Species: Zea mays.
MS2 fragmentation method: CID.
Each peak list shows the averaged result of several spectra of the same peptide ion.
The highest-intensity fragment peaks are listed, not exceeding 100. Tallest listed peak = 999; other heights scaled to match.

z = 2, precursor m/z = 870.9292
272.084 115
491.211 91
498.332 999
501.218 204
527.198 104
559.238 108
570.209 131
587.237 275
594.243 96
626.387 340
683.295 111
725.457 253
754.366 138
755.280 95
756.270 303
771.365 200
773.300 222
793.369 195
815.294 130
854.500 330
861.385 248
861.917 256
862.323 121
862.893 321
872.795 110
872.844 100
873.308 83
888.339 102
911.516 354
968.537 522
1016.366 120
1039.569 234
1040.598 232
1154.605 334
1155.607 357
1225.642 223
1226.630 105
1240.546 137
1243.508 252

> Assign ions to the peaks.
y4 498.33 | a6 559.24 | b6-NH3 570.21 | b6 587.24 | y5 626.39 | y6 725.46 | b8-H2O 755.28 | b8-NH3 756.27 | y15++ 771.37 | b8 773.30 | y7 854.50 | precursor-H2O++ 861.92 | y8 911.52 | y9 968.54 | b11 1016.37 | y10 1039.57 | y11 1154.61 | y11 iso1 1155.61 | y12 1225.64 | y12 iso1 1226.63 | b13 1243.51

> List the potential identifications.
AQDSNADAGGEVQPLLR
Confidence in the match: secure, 99%

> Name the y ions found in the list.
y4, y5, y6, y7, y8, y9, y10, y11, y12 and y15.

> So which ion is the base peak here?
The peak at m/z 498.332 is assigned to y4, which represents the last 4 residues (PLLR), charge 1+.

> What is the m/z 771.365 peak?
At m/z 771.365: y15++, corresponding to the last 15 residues (DSNADAGGEVQPLLR), charge 2+.